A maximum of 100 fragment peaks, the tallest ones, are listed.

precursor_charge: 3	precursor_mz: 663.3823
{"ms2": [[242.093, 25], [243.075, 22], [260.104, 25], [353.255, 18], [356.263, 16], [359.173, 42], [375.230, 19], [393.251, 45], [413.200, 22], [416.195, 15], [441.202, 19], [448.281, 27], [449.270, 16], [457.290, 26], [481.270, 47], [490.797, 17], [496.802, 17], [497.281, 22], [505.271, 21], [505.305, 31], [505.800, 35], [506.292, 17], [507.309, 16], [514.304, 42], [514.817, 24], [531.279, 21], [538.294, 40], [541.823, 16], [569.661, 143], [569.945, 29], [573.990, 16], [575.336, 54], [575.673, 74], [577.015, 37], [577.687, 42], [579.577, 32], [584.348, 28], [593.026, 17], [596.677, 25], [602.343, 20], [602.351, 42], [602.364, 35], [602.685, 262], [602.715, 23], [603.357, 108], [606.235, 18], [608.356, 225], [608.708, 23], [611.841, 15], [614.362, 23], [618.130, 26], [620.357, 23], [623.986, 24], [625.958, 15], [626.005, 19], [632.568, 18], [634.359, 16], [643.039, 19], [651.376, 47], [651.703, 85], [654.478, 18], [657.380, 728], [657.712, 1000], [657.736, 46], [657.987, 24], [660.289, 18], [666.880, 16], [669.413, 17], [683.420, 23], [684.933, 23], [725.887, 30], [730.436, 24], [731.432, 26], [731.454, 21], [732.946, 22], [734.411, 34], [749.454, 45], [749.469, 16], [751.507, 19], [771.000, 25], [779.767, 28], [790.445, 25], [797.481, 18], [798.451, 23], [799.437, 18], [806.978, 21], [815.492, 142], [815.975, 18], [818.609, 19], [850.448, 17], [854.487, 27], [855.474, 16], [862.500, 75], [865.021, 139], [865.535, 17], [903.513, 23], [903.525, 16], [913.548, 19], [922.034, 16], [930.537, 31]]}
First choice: QMVGLKKKNPDEVKKVF, high
Modifications: none
Elemental formula: C90H154N24O24S
Calculated monoisotopic mass: 1987.1289 Da
Mass error: -1.9 ppm
Organism: Mus musculus
Order not fixed by the main ion series: P10-D11, E12-V13, V16-F17
Assignments: 657.712 = precursor-17^3, 657.380 = b6, 815.492 = y14^2, 865.021 = y15^2, 862.500 = b15^2, 481.270 = y8^2, 393.251 = y3, 749.454 = y6, 359.173 = b3, 514.304 = b9^2, 538.294 = y9^2, 577.015 = y15^3, 505.800 = b9-17^2, 734.411 = b13^2, 505.305 = b9-18^2, 930.537 = y16^2, 725.887 = b13-17^2, 448.281 = b8-18^2, 457.290 = b8^2, 242.093 = b2-18, 260.104 = b2, 730.436 = y12^2, 798.451 = b14^2, 903.513 = b16-17^2, 620.357 = b11^2, 243.075 = b2-17, 731.454 = y6-18, 806.978 = y14-17^2, 602.343 = y10^2, 913.548 = b8, 375.230 = y6^2, 922.034 = y16-17^2, 356.263 = VKK internal, 416.195 = b4, 611.841 = b11-17^2

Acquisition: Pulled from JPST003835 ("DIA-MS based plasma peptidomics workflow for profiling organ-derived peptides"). Sample source (organism): Mus musculus. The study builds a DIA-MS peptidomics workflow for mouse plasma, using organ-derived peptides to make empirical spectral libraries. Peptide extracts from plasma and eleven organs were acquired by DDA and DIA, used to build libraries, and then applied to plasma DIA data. Conditions of this sample: material: muscle; extract: endogenous peptide extract. Proteolytic digestion was not part of the sample preparation. The instrument was timsTOF HT.